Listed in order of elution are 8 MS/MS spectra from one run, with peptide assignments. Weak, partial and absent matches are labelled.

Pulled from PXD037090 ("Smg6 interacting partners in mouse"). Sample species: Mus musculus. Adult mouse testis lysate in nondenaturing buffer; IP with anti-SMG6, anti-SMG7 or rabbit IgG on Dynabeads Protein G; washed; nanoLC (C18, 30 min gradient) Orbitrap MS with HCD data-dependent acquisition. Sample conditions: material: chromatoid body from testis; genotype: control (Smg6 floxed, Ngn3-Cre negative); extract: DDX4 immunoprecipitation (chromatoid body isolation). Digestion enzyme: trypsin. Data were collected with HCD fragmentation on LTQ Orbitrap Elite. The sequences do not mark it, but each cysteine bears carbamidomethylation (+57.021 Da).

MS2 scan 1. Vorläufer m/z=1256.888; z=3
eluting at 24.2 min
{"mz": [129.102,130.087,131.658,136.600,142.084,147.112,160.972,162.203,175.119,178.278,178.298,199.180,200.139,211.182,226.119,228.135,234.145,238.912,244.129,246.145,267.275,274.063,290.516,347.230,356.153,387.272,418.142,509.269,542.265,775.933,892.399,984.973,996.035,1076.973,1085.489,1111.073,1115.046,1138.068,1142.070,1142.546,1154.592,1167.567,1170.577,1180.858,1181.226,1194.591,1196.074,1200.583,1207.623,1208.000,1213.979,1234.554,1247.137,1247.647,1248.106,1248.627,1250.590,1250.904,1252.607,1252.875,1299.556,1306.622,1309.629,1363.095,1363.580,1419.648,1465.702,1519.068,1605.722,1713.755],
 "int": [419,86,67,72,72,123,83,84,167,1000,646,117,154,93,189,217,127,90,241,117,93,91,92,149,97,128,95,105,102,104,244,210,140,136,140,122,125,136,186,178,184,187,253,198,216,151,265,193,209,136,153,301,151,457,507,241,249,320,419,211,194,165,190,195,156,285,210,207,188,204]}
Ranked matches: {"NLNSENEQLQ[Deamidated]EHCAMAIYQCAEDEETRDLVR isolated at M+2": "50%", "NLNSEN[Deamidated]EQLQEHCAMAIYQCAEDEETRDLVR isolated at M+2": "10%", "NLN[Deamidated]SENEQLQEHCAMAIYQCAEDEETRDLVR isolated at M+2": "10%", "NLNSENEQLQEHCAMAIYQ[Deamidated]CAEDEETRDLVR isolated at M+2": "10%"}
Measured neutral mass: 3767.642 Da (M+2 peak)
Interpreted peaks, taking the likeliest candidate: y1 +R at 175.119, y3 +LV at 387.272, y8++ at 509.269, y14++ at 892.399, y18++ at 1085.489, y22++ at 1363.095, y23++ +L at 1419.648, b2 +NL at 228.135, y18-NH3++ at 1076.973, a2 at 200.139

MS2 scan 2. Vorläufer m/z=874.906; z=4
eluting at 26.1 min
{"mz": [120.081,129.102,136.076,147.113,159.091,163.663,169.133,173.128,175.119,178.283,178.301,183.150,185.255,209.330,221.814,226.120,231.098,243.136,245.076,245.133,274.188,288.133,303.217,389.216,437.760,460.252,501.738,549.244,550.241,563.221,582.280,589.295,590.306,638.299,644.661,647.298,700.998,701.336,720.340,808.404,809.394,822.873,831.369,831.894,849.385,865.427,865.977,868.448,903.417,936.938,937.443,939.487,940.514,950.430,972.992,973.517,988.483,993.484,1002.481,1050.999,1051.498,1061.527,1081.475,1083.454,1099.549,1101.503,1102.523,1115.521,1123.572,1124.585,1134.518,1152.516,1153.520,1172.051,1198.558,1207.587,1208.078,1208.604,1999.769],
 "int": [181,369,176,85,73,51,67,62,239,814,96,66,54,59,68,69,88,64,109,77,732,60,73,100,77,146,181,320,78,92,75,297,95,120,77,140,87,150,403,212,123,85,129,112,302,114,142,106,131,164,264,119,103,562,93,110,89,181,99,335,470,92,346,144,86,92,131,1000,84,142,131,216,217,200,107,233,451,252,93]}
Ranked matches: {"GPQHEPAGEVGSFPRDPGGLDELAMTEMEADVR isolated at M+2": "99%"}
Elemental formula: C147H228N42O53S2
Protein: Cullin-9 (Cul9, Q80TT8)
Protein's organism: Mus musculus
Measured neutral mass: 3495.595 Da (M+2 peak)
Interpreted peaks: y1 +R at 175.119, y2 +V at 274.188, y3 +D at 389.216, y4 +A at 460.252, y5 +E at 589.295, y6 +M at 720.340, y7 +E at 849.385, y8 +T at 950.430, y9 +M at 1081.475, y10 +A at 1152.516, y20++ at 1101.503, b5 at 549.244, b9 at 903.417, b10 +V at 1002.481, b10++ at 501.738, b13++ +GSF at 647.298, b19++ at 936.938, b20++ +L at 993.484, b21++ +D at 1050.999, b21+++ at 700.998, b22++ +E at 1115.521, b23++ +L at 1172.051, b24++ +A at 1207.587, y7-H2O at 831.369, y10-H2O at 1134.518, b13-H2O++ at 638.299, b16-NH3++ at 822.873, b24-H2O++ at 1198.558, internal-PQ at 226.120, internal-TE at 231.098, internal-EL at 243.136, internal-DE at 245.076, immonium F at 120.081, b21+++ 13C at 701.336, b19++ 13C at 937.443, b21++ 13C at 1051.498, y10 13C at 1153.520

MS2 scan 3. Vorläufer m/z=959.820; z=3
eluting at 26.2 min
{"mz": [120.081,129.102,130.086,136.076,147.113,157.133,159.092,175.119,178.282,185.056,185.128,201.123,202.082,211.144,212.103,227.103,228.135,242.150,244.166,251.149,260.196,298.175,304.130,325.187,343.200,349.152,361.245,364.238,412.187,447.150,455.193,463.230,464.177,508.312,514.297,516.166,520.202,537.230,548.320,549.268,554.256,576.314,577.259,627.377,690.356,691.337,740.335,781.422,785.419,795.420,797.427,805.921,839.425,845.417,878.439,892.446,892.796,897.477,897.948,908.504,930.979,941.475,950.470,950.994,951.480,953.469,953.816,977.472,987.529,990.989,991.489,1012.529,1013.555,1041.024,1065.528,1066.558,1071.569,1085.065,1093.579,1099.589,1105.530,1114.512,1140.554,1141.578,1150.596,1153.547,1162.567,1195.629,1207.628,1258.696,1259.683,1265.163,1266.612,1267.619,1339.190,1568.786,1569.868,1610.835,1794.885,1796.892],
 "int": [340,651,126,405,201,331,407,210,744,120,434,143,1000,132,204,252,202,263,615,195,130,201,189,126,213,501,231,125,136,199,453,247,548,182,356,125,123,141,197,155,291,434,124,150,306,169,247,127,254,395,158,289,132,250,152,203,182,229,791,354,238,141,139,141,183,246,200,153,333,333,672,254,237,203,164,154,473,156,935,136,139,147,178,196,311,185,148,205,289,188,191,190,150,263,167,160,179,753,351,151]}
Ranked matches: {"SNFDLNPDLHLPAENKYIATDFTLK isolated at M+1": "99%"}
Elemental formula: C131H198N32O41
Protein: Nardilysin (Nrdc, Q8BHG1)
Protein's organism: Mus musculus
Measured neutral mass: 2876.438 Da (M+1 peak)
Interpreted peaks: y1 +K at 147.113, y2 +L at 260.196, y3 +T at 361.245, y4 +F at 508.312, y7 +ATD at 795.420, y8 +I at 908.504, y9 +Y at 1071.569, y14 at 1610.835, y14++ at 805.921, y17++ +LHL at 987.529, y19++ +PD at 1093.579, y20++ +N at 1150.596, b2 +SN at 202.082, b3 +F at 349.152, b4 +D at 464.177, b5 +L at 577.259, b11 at 1266.612, y1-H2O at 129.102, y1-NH3 at 130.086, y19-NH3++ at 1085.065, y20-H2O++ at 1141.578, b2-NH3 at 185.056, b4-NH3 at 447.150, a5 at 549.268, prec-H2O+++ at 953.469, prec-NH3+++ at 953.816, internal-LNP at 325.187, internal-PDLH at 463.230, internal-PDLHL at 576.314, immonium F at 120.081, immonium Y at 136.076, b11 13C at 1267.619

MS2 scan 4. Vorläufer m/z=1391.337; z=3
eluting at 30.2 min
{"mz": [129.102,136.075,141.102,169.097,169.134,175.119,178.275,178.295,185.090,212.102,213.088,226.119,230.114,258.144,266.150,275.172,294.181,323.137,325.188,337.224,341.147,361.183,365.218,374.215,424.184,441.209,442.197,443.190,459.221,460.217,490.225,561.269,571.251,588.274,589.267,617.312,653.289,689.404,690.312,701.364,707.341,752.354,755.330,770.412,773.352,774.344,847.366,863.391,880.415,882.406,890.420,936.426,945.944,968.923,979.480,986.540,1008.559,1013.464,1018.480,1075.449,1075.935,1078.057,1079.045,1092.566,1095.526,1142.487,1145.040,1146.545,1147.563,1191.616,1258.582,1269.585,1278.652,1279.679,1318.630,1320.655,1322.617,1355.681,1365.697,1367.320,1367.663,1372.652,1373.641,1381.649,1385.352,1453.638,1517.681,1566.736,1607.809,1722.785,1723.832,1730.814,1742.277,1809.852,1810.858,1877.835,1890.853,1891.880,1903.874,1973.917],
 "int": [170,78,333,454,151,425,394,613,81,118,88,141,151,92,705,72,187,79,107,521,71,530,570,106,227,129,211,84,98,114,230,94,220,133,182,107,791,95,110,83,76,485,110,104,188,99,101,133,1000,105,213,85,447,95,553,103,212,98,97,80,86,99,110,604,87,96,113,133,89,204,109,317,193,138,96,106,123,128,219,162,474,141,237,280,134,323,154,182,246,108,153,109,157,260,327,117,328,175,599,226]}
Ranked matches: {"APPVPGAVSGGSGEVDELFDVKNAFYIGSYQQCINEAQR isolated at M+2": "85%"}
Elemental formula: C183H277N49O61S
Protein: Coatomer subunit epsilon (Cope, O89079)
Protein's organism: Mus musculus
Measured neutral mass: 4170.989 Da (M+2 peak)
Interpreted peaks: y1 +R at 175.119, y3 +AQ at 374.215, y5 +NE at 617.312, y7 +CI at 890.420, y8 +Q at 1018.480, y9 +Q at 1146.545, y12 +GSY at 1453.638, y13 +I at 1566.736, y18++ at 1095.526, y19++ +V at 1145.040, b2 +AP at 169.097, b3 +P at 266.150, b4 +V at 365.218, b8 at 689.404, b24++ at 1147.563, y11-NH3++ at 690.312, a2 at 141.102, a4 at 337.224, immonium Y at 136.075

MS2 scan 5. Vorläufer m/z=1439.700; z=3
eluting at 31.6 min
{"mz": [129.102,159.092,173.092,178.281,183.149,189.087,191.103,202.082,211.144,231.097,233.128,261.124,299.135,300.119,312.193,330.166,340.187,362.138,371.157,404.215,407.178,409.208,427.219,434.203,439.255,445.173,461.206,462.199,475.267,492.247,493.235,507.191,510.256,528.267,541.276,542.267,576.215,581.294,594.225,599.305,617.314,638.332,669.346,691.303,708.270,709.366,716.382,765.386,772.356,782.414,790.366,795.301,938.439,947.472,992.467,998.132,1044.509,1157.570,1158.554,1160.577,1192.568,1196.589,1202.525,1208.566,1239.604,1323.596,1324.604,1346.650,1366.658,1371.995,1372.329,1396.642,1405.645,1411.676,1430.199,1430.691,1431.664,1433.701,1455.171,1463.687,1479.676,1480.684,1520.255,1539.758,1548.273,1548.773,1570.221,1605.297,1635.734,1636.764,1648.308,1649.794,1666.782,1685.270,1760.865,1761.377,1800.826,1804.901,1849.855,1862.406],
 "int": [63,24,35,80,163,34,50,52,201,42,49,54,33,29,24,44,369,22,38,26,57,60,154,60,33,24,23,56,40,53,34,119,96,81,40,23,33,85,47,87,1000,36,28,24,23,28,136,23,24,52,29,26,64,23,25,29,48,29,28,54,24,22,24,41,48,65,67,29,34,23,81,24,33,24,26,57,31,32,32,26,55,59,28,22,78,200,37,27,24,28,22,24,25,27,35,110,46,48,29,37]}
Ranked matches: {"SNPYMDSPQSIGFQ[Deamidated]ATISAPHMHAYALELLFDQLHEGAK isolated at M+1": "85%"}
Elemental formula: C193H287N49O60S2
Protein: Protein-L-isoaspartate(D-aspartate) O-methyltransferase (Pcmt1, P23506)
Protein's organism: Mus musculus
Measured neutral mass: 4316.078 Da (M+1 peak)
Interpreted peaks: y4 at 404.215, y5 +H at 541.276, y7 +QL at 782.414, y9 +FD at 1044.509, y20++ at 1160.577, y22++ +SA at 1239.604, y27++ at 1520.255, y28++ +G at 1548.773, y29++ +I at 1605.297, y32++ +PQS at 1761.377, y33++ +S at 1804.901, y34++ +D at 1862.406, y37+++ +PYM at 1372.329, b2 +SN at 202.082, b3 +P at 299.135, b4 +Y at 462.199, b6 +MD at 708.270, b7 +S at 795.301, b30++ at 1636.764, y1-H2O at 129.102, y7-NH3 at 765.386, y28-H2O++ at 1539.758, b4-NH3 at 445.173, b5-NH3 at 576.215, b11-H2O at 1202.525, a4 at 434.203, prec-NH3+++ at 1433.701

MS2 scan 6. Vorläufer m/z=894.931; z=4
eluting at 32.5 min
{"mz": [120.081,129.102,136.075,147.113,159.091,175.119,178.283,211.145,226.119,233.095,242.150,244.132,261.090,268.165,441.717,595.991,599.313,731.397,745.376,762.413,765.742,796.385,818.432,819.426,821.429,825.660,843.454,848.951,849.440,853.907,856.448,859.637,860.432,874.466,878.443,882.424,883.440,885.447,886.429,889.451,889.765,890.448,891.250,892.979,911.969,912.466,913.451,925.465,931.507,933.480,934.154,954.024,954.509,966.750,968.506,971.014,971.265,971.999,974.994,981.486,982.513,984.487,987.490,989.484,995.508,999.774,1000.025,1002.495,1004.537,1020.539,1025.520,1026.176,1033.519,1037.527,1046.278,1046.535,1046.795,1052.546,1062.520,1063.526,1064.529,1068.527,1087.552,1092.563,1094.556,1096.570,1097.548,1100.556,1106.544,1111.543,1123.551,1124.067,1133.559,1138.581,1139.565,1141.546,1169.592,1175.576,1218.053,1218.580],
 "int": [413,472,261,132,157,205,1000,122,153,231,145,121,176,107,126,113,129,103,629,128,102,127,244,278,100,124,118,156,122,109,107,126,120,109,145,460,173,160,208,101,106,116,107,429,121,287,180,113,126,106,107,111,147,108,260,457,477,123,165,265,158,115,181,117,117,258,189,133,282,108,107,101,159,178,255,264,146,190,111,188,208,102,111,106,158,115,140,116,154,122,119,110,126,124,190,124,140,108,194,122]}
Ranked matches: {"MEQNNCSFQVFDKYPGIYLFLVHPNEMVR isolated at M+1": "85%"}
Elemental formula: C162H239N41O45S3
Protein: Probable helicase senataxin (Setx, A2AKX3)
Protein's organism: Mus musculus
Measured neutral mass: 3575.695 Da (M+1 peak)
Interpreted peaks: y1 +R at 175.119, y6 at 745.376, y7 +H at 882.424, y7++ at 441.717, y8 +V at 981.486, y9 +L at 1094.556, y15++ at 892.979, y19++ at 1169.592, b2 +ME at 261.090, y18-NH3++ at 1087.552, a2 at 233.095, immonium F at 120.081, immonium Y at 136.075

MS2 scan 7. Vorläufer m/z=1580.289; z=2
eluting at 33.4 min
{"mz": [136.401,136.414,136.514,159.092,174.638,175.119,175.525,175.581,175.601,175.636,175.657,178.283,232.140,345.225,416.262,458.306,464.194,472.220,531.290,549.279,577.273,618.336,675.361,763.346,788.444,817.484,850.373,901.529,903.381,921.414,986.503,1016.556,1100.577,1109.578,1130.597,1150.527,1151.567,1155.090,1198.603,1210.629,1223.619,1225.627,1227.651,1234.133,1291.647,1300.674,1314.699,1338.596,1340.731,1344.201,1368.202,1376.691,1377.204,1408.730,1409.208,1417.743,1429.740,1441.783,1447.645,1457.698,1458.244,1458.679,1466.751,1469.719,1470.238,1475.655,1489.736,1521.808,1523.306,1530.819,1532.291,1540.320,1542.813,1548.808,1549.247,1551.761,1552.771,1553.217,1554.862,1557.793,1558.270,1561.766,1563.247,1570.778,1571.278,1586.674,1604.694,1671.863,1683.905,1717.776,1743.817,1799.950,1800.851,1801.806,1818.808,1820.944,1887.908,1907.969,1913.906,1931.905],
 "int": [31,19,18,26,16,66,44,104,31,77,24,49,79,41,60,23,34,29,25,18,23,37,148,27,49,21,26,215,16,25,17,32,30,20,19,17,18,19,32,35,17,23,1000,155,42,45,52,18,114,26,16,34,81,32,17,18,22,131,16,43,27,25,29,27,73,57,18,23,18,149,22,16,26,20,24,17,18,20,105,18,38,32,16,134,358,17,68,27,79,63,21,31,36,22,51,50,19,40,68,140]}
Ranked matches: {"GYWGLDASAQTTSHELTIPNDLIGCIIGR isolated at M+1": "99%"}
Elemental formula: C138H216N38O45S
Protein: Poly(RC) binding protein 2 (Pcbp2, B2M1R7)
Protein's organism: Mus musculus
Measured neutral mass: 3158.563 Da (M+1 peak)
Interpreted peaks: y1 +R at 175.119, y2 +G at 232.140, y3 +I at 345.225, y4 +I at 458.306, y5 +C at 618.336, y6 +G at 675.361, y7 +I at 788.444, y8 +L at 901.529, y9 +D at 1016.556, y10 +N at 1130.597, y11 +P at 1227.651, y12 +I at 1340.731, y13 +T at 1441.783, y14 +L at 1554.862, y15 +E at 1683.905, y16 +H at 1820.944, y21++ at 1155.090, y22++ +S at 1198.603, y23++ +A at 1234.133, y24++ +D at 1291.647, y26++ +GL at 1376.691, y27++ +W at 1469.719, b4 at 464.194, b5 +L at 577.273, b7 +DA at 763.346, b8 +S at 850.373, b9 +A at 921.414, b11 +QT at 1150.527, b13 +TS at 1338.596, b14 +H at 1475.655, b15 +E at 1604.694, b16 +L at 1717.776, b17 +T at 1818.808, b18 +I at 1931.905, y11-NH3 at 1210.629, y23-NH3++ at 1225.627, y26-NH3++ at 1368.202, b15-H2O at 1586.674, b17-NH3 at 1801.806, b18-H2O at 1913.906, a5 at 549.279, prec-H2O++ at 1570.778, prec-NH3++ at 1571.278, internal-WGLD at 472.220, immonium W at 159.092, y26++ 13C at 1377.204

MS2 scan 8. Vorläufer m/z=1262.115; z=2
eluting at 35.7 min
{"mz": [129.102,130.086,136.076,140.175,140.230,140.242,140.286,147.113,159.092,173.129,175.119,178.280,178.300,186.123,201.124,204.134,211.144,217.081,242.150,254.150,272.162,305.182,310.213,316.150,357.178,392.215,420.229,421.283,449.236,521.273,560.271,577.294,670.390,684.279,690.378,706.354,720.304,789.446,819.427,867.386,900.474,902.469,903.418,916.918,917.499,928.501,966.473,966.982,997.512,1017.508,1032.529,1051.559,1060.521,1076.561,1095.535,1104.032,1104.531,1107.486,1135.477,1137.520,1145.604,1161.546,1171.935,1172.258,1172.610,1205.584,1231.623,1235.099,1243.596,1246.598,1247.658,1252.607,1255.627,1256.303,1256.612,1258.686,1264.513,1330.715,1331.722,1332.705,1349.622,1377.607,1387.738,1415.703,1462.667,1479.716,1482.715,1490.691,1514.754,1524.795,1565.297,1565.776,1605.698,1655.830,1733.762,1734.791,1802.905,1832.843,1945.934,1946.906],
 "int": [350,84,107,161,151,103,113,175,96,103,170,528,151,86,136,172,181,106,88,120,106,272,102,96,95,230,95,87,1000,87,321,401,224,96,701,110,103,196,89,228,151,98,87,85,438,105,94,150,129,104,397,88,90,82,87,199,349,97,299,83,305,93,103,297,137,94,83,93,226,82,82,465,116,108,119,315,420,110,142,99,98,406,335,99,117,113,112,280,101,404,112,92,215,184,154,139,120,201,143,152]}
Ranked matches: {"LSDSSTEFMHEIIDQVLQGSTGK isolated at M+1": "99%"}
Elemental formula: C107H172N28O40S
Protein: Calmin (Clmn, Q8C5W0)
Protein's organism: Mus musculus
Measured neutral mass: 2522.215 Da (M+1 peak)
Interpreted peaks: y1 +K at 147.113, y2 +G at 204.134, y3 +T at 305.182, y4 +S at 392.215, y5 +G at 449.236, y6 +Q at 577.294, y7 +L at 690.378, y8 +V at 789.446, y9 +Q at 917.499, y10 +D at 1032.529, y11 +I at 1145.604, y12 +I at 1258.686, y13 +E at 1387.738, y14 +H at 1524.795, y15 +M at 1655.830, y16 +F at 1802.905, y17++ +E at 966.473, y19++ +ST at 1060.521, y20++ +S at 1104.032, y21++ +D at 1161.546, b2 +LS at 201.124, b3 +D at 316.150, b7 at 720.304, b8 +F at 867.386, b10 +MH at 1135.477, b11 +E at 1264.513, b12 +I at 1377.607, b13 +I at 1490.691, b14 +D at 1605.698, b15 +Q at 1733.762, b16 +V at 1832.843, b16++ at 916.918, b17 +L at 1945.934, y1-H2O at 129.102, y1-NH3 at 130.086, y2-H2O at 186.123, y6-NH3 at 560.271, y9-NH3 at 900.474, y15-H2O++ at 819.427, y20-NH3++ at 1095.535, a2 at 173.129, prec-H2O++ at 1252.607, internal-LQ at 242.150, internal-IDQ at 357.178, y17++ 13C at 966.982, y20++ 13C at 1104.531